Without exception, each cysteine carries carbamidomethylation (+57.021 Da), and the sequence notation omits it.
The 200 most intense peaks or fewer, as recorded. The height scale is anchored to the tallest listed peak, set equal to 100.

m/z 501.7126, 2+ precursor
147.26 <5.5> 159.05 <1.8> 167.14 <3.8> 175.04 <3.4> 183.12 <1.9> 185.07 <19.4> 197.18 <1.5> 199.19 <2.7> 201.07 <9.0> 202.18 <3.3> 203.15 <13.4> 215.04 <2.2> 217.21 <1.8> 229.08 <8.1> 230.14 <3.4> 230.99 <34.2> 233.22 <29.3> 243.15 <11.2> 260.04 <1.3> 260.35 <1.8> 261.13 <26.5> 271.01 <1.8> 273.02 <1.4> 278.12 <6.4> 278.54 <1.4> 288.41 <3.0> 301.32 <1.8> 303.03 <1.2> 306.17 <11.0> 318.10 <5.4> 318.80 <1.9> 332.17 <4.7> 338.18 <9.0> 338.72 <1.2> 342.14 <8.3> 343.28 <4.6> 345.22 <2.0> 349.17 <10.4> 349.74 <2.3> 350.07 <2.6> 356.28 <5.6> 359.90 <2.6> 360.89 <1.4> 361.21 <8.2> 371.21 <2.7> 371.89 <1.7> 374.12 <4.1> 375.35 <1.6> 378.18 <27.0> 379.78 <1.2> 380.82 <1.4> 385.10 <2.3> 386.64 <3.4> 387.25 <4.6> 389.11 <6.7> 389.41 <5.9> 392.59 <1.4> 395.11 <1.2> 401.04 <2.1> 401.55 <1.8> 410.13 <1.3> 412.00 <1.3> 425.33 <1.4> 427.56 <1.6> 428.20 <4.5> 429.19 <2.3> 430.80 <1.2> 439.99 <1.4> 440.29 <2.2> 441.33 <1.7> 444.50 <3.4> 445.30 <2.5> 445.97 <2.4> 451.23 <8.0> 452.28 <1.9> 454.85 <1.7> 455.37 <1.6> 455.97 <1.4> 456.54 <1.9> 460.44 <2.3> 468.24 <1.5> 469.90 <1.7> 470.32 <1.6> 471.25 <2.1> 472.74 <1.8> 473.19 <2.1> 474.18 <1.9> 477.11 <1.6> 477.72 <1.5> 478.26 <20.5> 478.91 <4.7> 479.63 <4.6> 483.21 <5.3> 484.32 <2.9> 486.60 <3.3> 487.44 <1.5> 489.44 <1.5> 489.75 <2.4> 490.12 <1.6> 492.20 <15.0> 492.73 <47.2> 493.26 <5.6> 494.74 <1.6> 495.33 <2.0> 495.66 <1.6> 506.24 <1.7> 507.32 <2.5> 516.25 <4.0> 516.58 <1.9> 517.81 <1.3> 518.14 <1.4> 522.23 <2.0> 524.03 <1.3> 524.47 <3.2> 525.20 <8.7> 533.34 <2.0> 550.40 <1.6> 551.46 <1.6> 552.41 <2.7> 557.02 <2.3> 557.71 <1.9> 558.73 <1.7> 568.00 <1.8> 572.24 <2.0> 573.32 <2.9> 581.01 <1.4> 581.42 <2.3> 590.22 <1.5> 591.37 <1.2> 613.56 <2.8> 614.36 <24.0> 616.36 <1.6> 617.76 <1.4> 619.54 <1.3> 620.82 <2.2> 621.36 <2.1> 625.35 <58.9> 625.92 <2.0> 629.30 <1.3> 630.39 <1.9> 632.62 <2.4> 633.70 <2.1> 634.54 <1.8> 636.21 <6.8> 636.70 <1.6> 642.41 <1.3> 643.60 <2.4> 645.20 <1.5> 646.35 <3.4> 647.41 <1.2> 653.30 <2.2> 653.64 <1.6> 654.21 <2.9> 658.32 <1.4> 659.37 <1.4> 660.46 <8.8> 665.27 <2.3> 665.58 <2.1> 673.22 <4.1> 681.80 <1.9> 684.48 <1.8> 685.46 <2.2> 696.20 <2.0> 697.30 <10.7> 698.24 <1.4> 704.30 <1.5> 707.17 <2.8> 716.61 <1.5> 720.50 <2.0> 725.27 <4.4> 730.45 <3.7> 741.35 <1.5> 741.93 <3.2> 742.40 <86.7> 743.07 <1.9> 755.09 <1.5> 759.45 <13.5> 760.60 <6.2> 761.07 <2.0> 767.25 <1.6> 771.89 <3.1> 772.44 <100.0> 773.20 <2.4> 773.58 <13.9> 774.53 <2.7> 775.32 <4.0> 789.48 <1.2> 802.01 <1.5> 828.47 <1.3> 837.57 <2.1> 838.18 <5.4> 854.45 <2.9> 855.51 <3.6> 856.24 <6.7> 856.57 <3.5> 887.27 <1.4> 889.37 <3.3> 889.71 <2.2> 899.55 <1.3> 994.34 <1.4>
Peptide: DDFFEAMK
Est. probability: 0.99
Mods: none
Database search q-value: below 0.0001
Source protein: Assimilatory sulfite reductase (ferredoxin) (AB1Y20_008650, A0AB34IV53)
Position in protein: 371-378
Fragment ions:
m/z 203.15: a2
m/z 230.99: b2
m/z 261.13: y2-NH3
m/z 278.12: y2
m/z 332.17: y3-NH3
m/z 349.17: y3
m/z 378.18: b3
m/z 478.26: y4
m/z 492.73: p-H2O²⁺
m/z 525.20: b4
m/z 625.35: y5
m/z 636.21: b5-H2O
m/z 654.21: b5
m/z 697.30: a6
m/z 725.27: b6
m/z 772.44: y6
m/z 856.24: b7

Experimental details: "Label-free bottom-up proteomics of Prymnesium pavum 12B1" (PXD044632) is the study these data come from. Biological source: Prymnesium parvum. Sample details: strain: 12B1; material: lyophilized cell pellet; extract: tryptic peptides (urea/SDS lysate). Proteolysis: trypsin. Recorded with CID fragmentation (instrument: Orbitrap Fusion). Fragment masses are of low resolution, good to about 0.5 m/z.